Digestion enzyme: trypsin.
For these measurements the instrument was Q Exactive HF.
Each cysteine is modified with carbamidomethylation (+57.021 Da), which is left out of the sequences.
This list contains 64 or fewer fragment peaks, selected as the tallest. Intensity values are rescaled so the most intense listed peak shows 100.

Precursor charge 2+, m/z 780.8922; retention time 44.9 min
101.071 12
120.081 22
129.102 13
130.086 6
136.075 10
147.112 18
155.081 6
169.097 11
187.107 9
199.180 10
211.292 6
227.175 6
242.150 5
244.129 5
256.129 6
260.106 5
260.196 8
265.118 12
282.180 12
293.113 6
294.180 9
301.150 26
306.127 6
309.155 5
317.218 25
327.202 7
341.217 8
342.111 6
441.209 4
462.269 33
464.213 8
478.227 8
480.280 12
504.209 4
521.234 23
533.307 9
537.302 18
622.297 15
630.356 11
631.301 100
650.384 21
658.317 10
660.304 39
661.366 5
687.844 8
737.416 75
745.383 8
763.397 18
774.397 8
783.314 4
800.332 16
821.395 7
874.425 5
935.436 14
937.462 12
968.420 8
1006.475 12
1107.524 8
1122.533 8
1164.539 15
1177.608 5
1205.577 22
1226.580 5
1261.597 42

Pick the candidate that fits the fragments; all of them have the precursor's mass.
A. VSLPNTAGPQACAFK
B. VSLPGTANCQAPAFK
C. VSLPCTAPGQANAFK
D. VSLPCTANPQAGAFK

Select B (VSLPGTANCQAPAFK).

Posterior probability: 0.99
Fragment annotation: 101.071: immonium Q | 120.081: immonium F | 129.102: y1-H2O | 130.086: y1-NH3 | 147.112: y1 | 155.081: internal PG | 169.097: b2-H2O | 187.107: b2 | 256.129: internal PGT | 282.180: b3-H2O | 294.180: y2 | 441.209: internal PGTAN | 462.269: y4 | 533.307: y5 | 537.302: b6-H2O | 622.297: y12-H2O++ | 631.301: y12++ | 661.366: y6 | 687.844: y13++ | 821.395: y7 | 935.436: y8 | 1006.475: y9 | 1107.524: y10 | 1164.539: y11 | 1261.597: y12